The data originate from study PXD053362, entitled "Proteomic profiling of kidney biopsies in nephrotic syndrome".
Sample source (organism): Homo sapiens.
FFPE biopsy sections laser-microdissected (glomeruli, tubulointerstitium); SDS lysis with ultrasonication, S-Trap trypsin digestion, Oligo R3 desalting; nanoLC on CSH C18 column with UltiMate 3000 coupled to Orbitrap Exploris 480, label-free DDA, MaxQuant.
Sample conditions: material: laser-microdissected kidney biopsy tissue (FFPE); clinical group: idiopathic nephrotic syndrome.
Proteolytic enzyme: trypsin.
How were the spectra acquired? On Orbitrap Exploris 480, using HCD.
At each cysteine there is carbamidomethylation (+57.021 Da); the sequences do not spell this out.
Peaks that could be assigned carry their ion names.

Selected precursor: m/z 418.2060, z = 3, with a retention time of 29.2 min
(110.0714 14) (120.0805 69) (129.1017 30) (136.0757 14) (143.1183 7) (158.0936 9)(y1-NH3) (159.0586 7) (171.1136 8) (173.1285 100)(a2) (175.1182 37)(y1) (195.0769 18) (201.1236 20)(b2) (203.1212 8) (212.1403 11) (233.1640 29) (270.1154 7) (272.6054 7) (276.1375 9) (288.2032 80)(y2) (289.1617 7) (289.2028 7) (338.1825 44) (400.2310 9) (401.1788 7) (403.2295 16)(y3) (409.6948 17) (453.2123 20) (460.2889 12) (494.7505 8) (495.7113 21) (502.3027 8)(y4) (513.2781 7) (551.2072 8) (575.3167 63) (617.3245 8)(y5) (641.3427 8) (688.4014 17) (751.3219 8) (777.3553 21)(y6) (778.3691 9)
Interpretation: SIM(ox)KCDVDIR (near certain, 99%)
Mods: oxidation on M3 | Error: +0.8 ppm | Intensity explained: 37% | Bond coverage: 7 of 9 | Order not fixed by the main ion series: S1-I2, M3-K4